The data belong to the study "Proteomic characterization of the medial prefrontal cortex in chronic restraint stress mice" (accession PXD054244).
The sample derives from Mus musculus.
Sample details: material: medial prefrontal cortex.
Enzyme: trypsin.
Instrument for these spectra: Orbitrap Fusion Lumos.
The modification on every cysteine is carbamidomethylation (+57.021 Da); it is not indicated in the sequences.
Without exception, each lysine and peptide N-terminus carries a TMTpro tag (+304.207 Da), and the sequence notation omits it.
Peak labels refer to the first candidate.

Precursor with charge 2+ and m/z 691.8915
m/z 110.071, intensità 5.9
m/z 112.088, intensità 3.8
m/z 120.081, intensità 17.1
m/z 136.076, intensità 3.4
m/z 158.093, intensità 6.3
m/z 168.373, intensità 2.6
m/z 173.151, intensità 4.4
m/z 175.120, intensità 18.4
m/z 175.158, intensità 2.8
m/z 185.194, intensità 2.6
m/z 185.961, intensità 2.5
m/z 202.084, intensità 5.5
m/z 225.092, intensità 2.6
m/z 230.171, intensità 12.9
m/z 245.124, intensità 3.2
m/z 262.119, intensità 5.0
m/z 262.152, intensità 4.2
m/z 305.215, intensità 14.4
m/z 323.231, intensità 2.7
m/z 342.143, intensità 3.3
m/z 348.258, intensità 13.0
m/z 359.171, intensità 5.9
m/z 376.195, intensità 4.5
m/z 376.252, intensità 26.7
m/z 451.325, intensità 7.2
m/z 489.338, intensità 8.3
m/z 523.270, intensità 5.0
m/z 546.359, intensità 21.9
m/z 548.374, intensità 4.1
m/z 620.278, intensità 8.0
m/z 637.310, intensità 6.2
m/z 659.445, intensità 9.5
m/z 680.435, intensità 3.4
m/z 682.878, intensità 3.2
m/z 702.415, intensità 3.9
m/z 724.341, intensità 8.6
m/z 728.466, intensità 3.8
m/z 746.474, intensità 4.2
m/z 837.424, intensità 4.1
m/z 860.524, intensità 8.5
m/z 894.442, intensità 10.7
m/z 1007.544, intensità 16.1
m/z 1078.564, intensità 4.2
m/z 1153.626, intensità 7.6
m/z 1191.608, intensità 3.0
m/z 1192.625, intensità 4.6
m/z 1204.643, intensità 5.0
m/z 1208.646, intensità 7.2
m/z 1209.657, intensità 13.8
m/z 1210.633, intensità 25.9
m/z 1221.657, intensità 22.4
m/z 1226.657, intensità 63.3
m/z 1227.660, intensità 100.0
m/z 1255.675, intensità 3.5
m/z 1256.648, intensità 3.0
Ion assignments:
- 175.120: y1
- 262.152: y2
- 376.195: y3
- 523.270: y4
- 637.310: y5
- 724.341: y6
- 837.424: y7
- 894.442: y8
- 1007.544: y9
- 376.252: b1
- 489.338: b2
- 546.359: b3
- 659.445: b4
- 746.474: b5
- 860.524: b6
- 1208.646: b9
- 158.093: y1-NH3
- 245.124: y2-NH3
- 359.171: y3-NH3
- 620.278: y5-NH3
- 728.466: b5-H2O
- 348.258: a1
- 682.878: p-H2O++
- 112.088: imm R-NH3
- 120.081: imm F
- 305.215: tag ion
Candidate: ALGLSNFNSR
Assignment confidence: 0.99
Other contenders: none found
Mods: only the fixed ones | Elemental formula: C54[13C]7H100N16[15N]2O18 | Intensity explained: 42% | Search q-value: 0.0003 | Species: Mus musculus | Precursor neutral mass: 1381.768 Da